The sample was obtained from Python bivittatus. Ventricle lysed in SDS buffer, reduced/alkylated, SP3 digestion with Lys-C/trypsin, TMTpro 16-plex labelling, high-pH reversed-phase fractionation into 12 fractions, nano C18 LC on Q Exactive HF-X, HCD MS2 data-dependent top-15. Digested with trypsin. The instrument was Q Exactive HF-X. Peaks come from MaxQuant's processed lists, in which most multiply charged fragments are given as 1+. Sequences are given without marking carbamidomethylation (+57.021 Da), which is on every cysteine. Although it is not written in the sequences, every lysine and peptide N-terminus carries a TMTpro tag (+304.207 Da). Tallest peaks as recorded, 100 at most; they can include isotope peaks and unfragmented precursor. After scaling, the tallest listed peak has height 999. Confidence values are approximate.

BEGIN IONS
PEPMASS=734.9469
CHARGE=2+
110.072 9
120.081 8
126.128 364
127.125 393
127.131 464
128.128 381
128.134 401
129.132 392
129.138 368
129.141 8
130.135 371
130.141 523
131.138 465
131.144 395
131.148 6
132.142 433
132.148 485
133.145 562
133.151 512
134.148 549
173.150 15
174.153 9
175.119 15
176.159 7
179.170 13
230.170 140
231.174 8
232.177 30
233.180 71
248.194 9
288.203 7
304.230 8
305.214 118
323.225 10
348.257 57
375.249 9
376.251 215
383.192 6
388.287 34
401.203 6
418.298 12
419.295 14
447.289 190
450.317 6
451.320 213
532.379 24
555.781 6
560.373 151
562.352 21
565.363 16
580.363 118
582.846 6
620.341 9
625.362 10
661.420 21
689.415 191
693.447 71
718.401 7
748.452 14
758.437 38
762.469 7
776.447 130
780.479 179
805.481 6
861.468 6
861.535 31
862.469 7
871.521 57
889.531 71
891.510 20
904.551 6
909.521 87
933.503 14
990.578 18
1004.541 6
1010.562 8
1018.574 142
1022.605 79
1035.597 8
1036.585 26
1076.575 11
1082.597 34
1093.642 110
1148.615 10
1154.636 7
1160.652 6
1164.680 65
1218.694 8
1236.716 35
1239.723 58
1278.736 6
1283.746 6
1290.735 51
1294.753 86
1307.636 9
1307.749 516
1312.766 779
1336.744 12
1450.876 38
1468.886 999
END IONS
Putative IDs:
1. AALESLEK (0.99)
Modified residues: only the fixed ones; Elemental formula: C53[13C]14H115N11[15N]4O20; Theoretical neutral mass: 1467.8794 Da; Precursor error: -0.1 ppm; Neutral mass: 1467.879 Da; Residues whose order the peaks leave open: none
Fragment ions: {"126.128": "reporter", "127.125": "reporter", "127.131": "reporter", "128.128": "reporter", "128.134": "reporter", "129.132": "reporter", "129.138": "reporter", "129.141": "reporter", "130.135": "reporter", "130.141": "reporter", "131.138": "reporter", "131.144": "reporter", "131.148": "reporter", "132.142": "reporter", "132.148": "reporter", "133.145": "reporter", "133.151": "reporter", "134.148": "reporter", "305.214": "intact tag", "348.257": "a1", "376.251": "b1", "401.203": "internal-ALES", "419.295": "a2", "447.289": "b2", "451.320": "y1", "532.379": "a3", "560.373": "b3", "562.352": "y2-H2O", "580.363": "y2", "661.420": "a4", "689.415": "b4", "693.447": "y3", "748.452": "a5", "758.437": "b5-H2O", "762.469": "y4-H2O", "776.447": "b5", "780.479": "y4", "861.535": "a6", "871.521": "b6-H2O", "889.531": "b6", "891.510": "y5-H2O", "909.521": "y5", "990.578": "a7", "1018.574": "b7", "1022.605": "y6", "1093.642": "y7", "1468.886": "p"}